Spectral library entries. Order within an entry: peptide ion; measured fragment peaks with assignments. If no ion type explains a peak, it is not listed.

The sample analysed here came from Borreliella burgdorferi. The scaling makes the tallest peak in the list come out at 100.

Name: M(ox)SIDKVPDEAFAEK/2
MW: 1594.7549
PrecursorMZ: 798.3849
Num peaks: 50
120.08 15 Imm-F
129.10 26 y1-18
130.09 7 y1-17
147.11 12 y1
171.08 3 b2-64
201.09 3 int EA
207.08 9 a2
213.09 7 int PD
217.06 3 b2-18
219.11 4 int AF
235.08 20 b2
244.13 12 int DK
258.15 13 y2-18
276.16 10 y2
284.16 5 b3-64
320.16 3 a3
330.15 7 b3-18
342.13 13 int PDE
343.20 3 int DKV
347.19 16 y3
348.16 25 b3
357.21 3 int IDK
399.19 7 b4-64
413.17 17 int PDEA
456.28 3 int IDKV
463.19 12 b4
494.26 13 y4
527.28 4 b5-64
551.76 4 b10^2
560.24 9 int PDEAF
565.30 9 y5
591.28 6 b5
626.35 22 b6-64
631.27 9 int PDEAFA
662.36 4 a6
672.34 5 b6-18
676.33 3 y6-18
690.35 19 b6
694.34 12 y6
766.39 6 precursor-64^2
809.37 4 y7
888.41 4 y8-18
906.42 100 y8
987.48 3 y9-18
1005.49 25 y9
1038.51 5 b10-64
1102.51 12 b10
1133.58 11 y10
1248.61 19 y11
1361.69 4 y12
Confidence: firm, 99%